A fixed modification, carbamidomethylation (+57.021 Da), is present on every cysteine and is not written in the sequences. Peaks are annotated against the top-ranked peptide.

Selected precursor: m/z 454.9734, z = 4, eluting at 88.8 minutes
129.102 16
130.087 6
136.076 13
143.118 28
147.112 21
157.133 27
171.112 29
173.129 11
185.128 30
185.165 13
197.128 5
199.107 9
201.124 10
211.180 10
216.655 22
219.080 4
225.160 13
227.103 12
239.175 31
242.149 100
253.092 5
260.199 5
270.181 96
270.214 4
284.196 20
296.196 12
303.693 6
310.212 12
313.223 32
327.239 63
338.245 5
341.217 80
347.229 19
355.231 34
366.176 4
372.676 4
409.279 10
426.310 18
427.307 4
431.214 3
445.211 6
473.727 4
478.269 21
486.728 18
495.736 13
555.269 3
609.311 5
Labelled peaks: 129.102 is y1-18; 130.087 is y1-17; 147.112 is y1; 201.124 is a2; 260.199 is y2; 347.229 is y3; 366.176 is b3; 445.211 is b8^2; 478.269 is y4; 486.728 is b9-18^2; 495.736 is b9^2; 609.311 is y5
Ranking: {"DLHDTLGHTFAMMSLK": "90%"}
Elemental formula: C79H125N21O24S2; Calculated monoisotopic mass: 1815.8648 Da; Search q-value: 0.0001; Protein's organism: Streptococcus mutans; Precursor neutral mass: 1815.864 Da; Order not shown by the fragments: D1-H3, D4-H8, F10-A11

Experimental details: Organism(s): Streptococcus mutans serotype C. The sample: material: cytoplasmic membrane; medium: Terleckyj defined medium; genotype: srtA deletion. Cleaved with trypsin. Mass spectrometer used: Q Exactive HF.